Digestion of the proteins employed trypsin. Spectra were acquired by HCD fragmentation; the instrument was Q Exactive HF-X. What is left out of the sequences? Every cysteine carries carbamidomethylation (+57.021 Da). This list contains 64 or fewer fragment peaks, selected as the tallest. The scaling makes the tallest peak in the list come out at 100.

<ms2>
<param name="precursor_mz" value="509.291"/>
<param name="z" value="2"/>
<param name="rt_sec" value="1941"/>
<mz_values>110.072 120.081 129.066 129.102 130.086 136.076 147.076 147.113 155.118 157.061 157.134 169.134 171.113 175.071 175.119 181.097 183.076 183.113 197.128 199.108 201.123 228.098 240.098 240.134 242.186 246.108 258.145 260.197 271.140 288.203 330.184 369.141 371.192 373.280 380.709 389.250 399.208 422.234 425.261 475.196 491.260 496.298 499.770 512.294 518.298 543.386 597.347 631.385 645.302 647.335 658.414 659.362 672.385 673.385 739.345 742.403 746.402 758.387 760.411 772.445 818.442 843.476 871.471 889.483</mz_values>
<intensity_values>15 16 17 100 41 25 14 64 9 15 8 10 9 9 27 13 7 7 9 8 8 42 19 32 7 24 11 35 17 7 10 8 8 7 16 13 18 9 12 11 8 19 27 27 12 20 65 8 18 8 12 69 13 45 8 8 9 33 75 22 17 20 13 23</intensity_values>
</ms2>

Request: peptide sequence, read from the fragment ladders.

Precursor m/z 509.291, charge 2+, neutral mass 1016.567 Da.

y series from the C-terminal end, starting value H2O + H+ (19.018):
y1 147.113: +128.095 = K
y2 260.197: +113.084 = L/I
y3 373.280: +113.083 = L/I
y5 543.386: +170.106 = possibly A + V, or G + L/I
y6 658.414: +115.028 = possibly D
y7 818.442: +160.028 = C(+57.02)
y8 889.483: +71.041 = A
Subtracting the last y ion from MH+: 128.09 = K

The b series goes from the N-terminus, and its starting value is a proton (1.007):
b? 475.196: +474.189 = an open gap
b? 645.302: +170.106 = possibly A + V, or G + L/I
b? 758.387: +113.085 = L/I
b? 871.471: +113.084 = L/I
Last b -> MH+ - H2O (whole peptide): 128.09 = K

These singly charged ions give only part of the sequence: KAC[115.028 Da][170.106 Da]LLK. Any L could be I.

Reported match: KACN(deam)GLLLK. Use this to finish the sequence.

The gap of 115.028 is N(deam), calculated 115.027.
The gap of 170.106 is GL, calculated 170.106.
Its calculated mass is 1016.569 Da, and the precursor gives 1016.567.

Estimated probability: 99%
Interpreted peaks: y1-H2O = 129.10, y1 = 147.11, y1-NH3 = 130.09, y2 = 260.20, b7 = 758.39, y8 = 889.48, y5 = 543.39, a8 = 843.48, b6 = 645.30, y7 = 818.44, b8 = 871.47, y6 = 658.41, b4 = 475.20, y3 = 373.28, y2-H2O = 242.19, b2-NH3 = 183.11